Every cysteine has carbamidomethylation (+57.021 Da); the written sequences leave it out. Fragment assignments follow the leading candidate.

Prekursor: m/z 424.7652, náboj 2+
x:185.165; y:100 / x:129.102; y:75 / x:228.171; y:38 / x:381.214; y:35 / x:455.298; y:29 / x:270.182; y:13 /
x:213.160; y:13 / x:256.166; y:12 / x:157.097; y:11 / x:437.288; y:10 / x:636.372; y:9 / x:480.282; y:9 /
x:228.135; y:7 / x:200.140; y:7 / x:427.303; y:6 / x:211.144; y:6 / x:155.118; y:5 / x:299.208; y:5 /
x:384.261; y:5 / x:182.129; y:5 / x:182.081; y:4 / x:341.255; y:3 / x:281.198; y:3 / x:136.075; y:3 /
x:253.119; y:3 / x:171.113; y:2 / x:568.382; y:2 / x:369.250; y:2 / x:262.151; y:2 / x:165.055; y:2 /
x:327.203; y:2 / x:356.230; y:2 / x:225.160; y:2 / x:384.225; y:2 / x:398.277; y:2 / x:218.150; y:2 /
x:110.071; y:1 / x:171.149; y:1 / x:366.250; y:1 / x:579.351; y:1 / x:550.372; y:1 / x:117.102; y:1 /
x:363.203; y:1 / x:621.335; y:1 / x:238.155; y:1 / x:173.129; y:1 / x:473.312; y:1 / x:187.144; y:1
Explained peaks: 182.081 = y_1 | 253.119 = y_2 | 381.214 = y_3 | 480.282 = y_4 | 579.351 = y_5 | 636.372 = y_6 | 213.160 = b_2 | 270.182 = b_3 | 369.250 = b_4 | 363.203 = y_3-H2O | 185.165 = a_2 | 341.255 = a_4 | 129.102 = internal GV-CO | 157.097 = internal GV | 171.113 = internal IG | 200.140 = internal KA | 228.171 = internal VK | 256.166 = internal GVV | 299.208 = internal VKA | 384.261 = internal GVVK | 398.277 = internal VVKA | 136.075 = imm(Y)
Proposed peptide: VIGVVKAY (near certain, 99%)
PTMs: none; Chemical formula: C41H69N9O10; Theoretical neutral mass: 847.5167 Da; Precursor error: -1.1 ppm; Intensity explained: 78%; Protein: Adenylosuccinate synthetase (adss-1, P91134); Location: 293-300; Organism: Caenorhabditis elegans

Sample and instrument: The analysed material came from Caenorhabditis elegans. Sample conditions: strain: syp-4::ha(ie29); gfp::cosa-1(meIs8); genotype: HA-tagged SYP-4, GFP-tagged COSA-1; material: meiotic nuclei from germline; time: young adult (48 hours after L1); medium: peptone-enriched nematode growth medium with E. coli OP50; treatment: bait: anti-HA antibody (SYP-4::HA); extract: anti-HA immunoprecipitation, in-gel digestion. Peptides were produced with chymotrypsin as the protease.